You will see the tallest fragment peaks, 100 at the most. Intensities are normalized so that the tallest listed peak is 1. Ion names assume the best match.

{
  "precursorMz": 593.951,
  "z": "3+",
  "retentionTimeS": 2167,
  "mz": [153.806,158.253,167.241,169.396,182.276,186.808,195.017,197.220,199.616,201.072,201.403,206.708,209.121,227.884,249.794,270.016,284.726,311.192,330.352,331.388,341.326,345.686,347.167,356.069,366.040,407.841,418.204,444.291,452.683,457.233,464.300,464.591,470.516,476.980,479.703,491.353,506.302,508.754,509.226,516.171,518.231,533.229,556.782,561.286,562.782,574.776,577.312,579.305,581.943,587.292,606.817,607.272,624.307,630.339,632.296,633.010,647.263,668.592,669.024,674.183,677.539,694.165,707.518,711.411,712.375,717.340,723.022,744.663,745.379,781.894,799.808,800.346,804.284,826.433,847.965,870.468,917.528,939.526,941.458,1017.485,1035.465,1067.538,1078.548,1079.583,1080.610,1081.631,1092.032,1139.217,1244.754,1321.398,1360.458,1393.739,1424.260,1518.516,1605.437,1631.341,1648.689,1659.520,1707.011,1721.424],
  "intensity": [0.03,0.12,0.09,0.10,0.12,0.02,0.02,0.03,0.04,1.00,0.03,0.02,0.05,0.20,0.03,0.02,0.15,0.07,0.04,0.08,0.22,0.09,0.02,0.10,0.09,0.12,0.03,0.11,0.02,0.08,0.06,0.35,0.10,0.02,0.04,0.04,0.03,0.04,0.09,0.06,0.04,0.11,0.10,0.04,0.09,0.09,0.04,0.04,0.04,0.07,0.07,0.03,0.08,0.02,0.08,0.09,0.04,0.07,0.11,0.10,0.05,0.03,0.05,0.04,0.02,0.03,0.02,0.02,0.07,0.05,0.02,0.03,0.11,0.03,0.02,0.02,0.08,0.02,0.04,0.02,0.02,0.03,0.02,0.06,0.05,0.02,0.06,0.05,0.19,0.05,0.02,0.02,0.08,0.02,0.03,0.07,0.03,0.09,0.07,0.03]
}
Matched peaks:
* 533.229 = y5
* 632.296 = y6
* 745.379 = y7
* 647.263 = b6
* 418.204 = y4
* 1035.465 = b10
* 347.167 = y3
Top candidate: PSPDSYSSTLIVDADGR - 0.90
Modified residues: none
Theoretical neutral mass: 1778.8323 Da
Share of listed intensity explained: 5%
Bond coverage: 6 of 16
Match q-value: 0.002
Neutral mass: 1778.831 Da
Cleavage: one end was not made by the enzyme
Stretches of unproven order: P1-Y6, S7-L10, D15-R17

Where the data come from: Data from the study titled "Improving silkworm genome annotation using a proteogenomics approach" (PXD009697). The biological material was derived from Bombyx mori. Digestion was done with trypsin. Run on LTQ Orbitrap.